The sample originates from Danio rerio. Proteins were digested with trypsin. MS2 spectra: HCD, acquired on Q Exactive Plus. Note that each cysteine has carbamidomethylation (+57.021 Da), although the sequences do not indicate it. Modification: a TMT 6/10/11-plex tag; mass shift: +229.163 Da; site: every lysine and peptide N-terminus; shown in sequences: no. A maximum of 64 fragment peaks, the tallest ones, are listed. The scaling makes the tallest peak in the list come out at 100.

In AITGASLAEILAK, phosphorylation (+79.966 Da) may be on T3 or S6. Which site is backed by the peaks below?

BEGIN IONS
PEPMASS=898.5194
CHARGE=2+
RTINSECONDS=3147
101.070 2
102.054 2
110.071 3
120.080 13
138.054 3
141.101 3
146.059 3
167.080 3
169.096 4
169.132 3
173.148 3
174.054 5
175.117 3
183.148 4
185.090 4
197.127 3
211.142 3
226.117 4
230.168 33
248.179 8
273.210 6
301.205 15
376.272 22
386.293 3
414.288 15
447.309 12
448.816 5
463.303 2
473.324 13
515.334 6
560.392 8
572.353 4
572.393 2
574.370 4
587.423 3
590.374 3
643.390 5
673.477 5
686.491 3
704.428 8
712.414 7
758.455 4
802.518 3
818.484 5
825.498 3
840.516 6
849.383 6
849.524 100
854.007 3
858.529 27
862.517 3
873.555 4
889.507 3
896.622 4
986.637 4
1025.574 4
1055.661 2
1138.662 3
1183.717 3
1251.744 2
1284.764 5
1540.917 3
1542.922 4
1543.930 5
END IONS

The fragment evidence, b3+ at 515.334, b4+ at 572.353 and b5+ at 643.390, agrees with S6 but not with T3. Site = S6; peptide = AITGAS[Phospho]LAEILAK.

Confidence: secure, 99%
Fragment ions:
- Imm-E, 102.054
- intact tag, 230.168
- a1+, 273.210
- b1+, 301.205
- y1+, 376.272
- a2+, 386.293
- b2+, 414.288
- y2+, 447.309
- b3+, 515.334
- y3+, 560.392
- b4+, 572.353
- b5+, 643.390
- y4+, 673.477
- b6-H3PO4+, 712.414
- y5+, 802.518
- b7-H3PO4+, 825.498
- parent-H3PO4++, 849.524
- y6+, 873.555
- parent-H2O++, 889.507
- y7+, 986.637
- b9-H3PO4+, 1025.574
- y8-H3PO4+, 1055.661
- b10-H3PO4+, 1138.662
- y10-H3PO4+, 1183.717
- b11-H3PO4+, 1251.744
- y11-H3PO4+, 1284.764